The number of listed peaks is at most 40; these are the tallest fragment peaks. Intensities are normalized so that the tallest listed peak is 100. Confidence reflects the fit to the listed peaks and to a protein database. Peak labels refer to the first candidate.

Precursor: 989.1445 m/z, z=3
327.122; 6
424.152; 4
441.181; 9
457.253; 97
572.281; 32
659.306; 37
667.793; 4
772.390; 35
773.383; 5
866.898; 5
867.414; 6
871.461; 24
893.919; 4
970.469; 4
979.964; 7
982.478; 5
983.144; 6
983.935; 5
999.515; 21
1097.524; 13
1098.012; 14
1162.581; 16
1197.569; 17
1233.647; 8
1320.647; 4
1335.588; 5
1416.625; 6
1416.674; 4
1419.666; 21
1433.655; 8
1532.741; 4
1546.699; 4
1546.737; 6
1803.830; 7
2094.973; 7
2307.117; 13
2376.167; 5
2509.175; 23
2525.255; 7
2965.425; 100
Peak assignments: 457.253 [y4], 572.281 [y5 +D], 659.306 [y6 +S], 772.390 [y7 +L], 871.461 [y8 +V], 999.515 [y9 +Q], 1162.581 [y10 +Y], 1419.666 [y13 +GEA], 1532.741 [y14 +L], 2525.255 [y23], 1320.647 [y24 2+ +D], 441.181 [b4], 667.793 [b12 2+], 1433.655 [b13 +V], 1546.737 [b14 +L], 866.898 [b16 2+ +GE], 1803.830 [b17 +A], 2094.973 [b19 +YQ], 1097.524 [b20 2+ +V], 2307.117 [b21 +L], 1197.569 [b22 2+ +S], 2509.175 [b23 +D], 982.478 [y9-NH3], 424.152 [b4-NH3], 1416.625 [b13-NH3], 893.919 [b17-NH3 2+], 2376.167 [b22-H2O], 983.144 [precursor-H2O 3+], 2965.425 [precursor]
First choice: NPNDPQAAHNFQVLGEAYQVLSDPGQR
Certainty: 0.99
Next best: none
Calculated monoisotopic mass: 2964.4114 Da; Precursor mass error: +0.1 ppm; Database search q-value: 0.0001; Source protein: DNAJ heat shock N-terminal domain-containing protein (At1g21080, F4HWD5)

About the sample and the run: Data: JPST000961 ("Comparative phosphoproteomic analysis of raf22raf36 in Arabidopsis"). Origin (species): Arabidopsis thaliana. The protein sample was treated with trypsin for digestion. MS/MS acquired on TripleTOF 5600.